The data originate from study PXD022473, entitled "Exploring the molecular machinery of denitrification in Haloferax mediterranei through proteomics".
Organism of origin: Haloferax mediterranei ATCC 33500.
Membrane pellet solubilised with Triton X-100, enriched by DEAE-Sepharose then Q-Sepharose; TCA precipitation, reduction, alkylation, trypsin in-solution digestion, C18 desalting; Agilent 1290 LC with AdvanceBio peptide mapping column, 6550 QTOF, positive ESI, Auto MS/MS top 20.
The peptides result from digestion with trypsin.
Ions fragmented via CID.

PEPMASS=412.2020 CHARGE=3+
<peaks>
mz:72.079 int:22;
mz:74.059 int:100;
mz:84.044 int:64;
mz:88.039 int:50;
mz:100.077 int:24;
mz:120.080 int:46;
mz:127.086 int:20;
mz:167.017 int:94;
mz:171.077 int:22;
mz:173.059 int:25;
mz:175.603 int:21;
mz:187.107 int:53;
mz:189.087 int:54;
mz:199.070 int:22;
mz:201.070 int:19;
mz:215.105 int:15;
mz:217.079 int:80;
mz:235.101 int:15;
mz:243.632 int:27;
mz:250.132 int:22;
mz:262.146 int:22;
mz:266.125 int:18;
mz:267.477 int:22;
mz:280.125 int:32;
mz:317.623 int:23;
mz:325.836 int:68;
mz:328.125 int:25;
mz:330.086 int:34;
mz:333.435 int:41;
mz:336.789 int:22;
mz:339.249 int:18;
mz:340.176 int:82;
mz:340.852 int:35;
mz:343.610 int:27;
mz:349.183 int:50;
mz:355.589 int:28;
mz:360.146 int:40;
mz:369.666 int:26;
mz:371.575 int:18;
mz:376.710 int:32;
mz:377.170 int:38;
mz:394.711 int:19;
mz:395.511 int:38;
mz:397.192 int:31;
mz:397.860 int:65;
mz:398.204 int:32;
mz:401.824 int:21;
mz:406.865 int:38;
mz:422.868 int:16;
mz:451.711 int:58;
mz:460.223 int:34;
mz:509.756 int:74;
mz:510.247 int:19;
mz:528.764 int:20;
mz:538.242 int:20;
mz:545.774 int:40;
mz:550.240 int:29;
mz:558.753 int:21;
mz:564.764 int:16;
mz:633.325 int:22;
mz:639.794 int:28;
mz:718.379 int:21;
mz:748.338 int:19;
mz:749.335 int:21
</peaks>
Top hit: TDVK(+43.01)DFHSSR
Match confidence: high
Modifications: carbamylation on K4
Calculated mass: 1233.5738 Da
Mass error: +8.4 ppm
Intensity explained: 31%
Bond coverage: 6 of 9
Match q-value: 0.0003
Measured neutral mass: 1233.584 Da
Order taken from the database: T1-D2, D5-F6, S9-R10
Marked peaks: 74.059: a1+; 217.079: b2+; 509.756: y8++; 451.711: y7-NH3++; 189.087: a2+; 88.039: Imm-D; 349.183: y3+; 120.080: Imm-F; 460.223: y7++; 199.070: b2-H2O+; 262.146: y2+; 72.079: Imm-V; 558.753: y9-NH3++; 749.335: b6+; 748.338: y6+